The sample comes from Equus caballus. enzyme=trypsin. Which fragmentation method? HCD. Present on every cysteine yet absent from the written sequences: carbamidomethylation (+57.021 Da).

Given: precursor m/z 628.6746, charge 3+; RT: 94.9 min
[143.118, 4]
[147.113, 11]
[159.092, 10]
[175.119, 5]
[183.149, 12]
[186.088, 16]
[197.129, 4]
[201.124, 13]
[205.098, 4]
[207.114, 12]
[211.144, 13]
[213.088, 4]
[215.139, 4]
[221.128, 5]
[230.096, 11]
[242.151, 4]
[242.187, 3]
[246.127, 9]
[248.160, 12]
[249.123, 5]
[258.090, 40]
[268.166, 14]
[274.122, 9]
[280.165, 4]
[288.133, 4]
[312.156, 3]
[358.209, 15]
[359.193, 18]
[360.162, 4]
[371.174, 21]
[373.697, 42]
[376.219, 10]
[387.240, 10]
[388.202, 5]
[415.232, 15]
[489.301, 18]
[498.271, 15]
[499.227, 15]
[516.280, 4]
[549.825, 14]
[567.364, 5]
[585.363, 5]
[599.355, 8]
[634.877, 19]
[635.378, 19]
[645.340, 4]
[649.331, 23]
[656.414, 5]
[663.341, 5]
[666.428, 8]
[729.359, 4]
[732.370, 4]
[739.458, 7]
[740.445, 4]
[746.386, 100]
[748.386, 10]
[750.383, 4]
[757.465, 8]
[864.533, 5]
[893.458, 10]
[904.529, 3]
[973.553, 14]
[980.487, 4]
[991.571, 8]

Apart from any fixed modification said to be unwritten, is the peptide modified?
Nope.

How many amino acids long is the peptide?
Number of residues: 16.

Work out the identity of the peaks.
147.113 [y1 +K], 248.160 [y2 +T], 376.219 [y3 +Q], 489.301 [y4 +I], 649.331 [y5 +C], 746.386 [y6 +P], 373.697 [y6(2+)], 893.458 [y7 +F], 980.487 [y8 +S], 242.187 [b2 +KL], 656.414 [b6], 757.465 [b7 +T], 904.529 [b8 +F], 991.571 [b9 +S], 358.209 [y3-H2O], 359.193 [y3-NH3], 729.359 [y6-NH3], 739.458 [b7-H2O], 973.553 [b9-H2O], 183.149 [internal LP-CO], 205.098 [internal GF], 211.144 [internal LP], 221.128 [internal FT-CO], 230.096 [internal PC-CO], 242.151 [internal IQ], 246.127 [internal CI-CO], 249.123 [internal FT], 258.090 [internal PC], 268.166 [internal PLG], 274.122 [internal CI], 371.174 [internal PCI], 415.232 [internal PLGF], 516.280 [internal PLGFT]

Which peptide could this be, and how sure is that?
KLPLGFTFSFPCIQTK
Probability correct: 99%
Other contenders: none close

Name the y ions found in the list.
y1, y2, y3, y4, y5, y6, y7 and y8.